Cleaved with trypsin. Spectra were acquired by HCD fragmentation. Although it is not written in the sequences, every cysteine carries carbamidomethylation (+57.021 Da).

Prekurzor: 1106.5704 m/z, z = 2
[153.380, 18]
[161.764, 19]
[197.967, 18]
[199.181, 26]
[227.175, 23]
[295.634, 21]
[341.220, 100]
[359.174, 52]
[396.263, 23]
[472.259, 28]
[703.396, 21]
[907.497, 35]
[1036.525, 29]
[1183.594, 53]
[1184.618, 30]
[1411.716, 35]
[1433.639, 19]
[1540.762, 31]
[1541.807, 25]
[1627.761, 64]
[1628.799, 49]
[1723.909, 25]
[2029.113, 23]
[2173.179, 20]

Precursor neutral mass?
2211.126 Da [(m/z − 1.00728) × 2].

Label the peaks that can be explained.
199.181 [a2], 227.175 [b2], 341.220 [b3], 359.174 [internal LNM], 472.259 [b4], 703.396 [y6], 907.497 [y8], 1036.525 [y9], 1183.594 [y10], 1411.716 [y12], 1540.762 [y13], 1627.761 [y14]

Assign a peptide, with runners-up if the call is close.
LLNMLSEEVFEFGNETLVK
Reliability: 0.99

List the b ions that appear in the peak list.
b2, b3 and b4.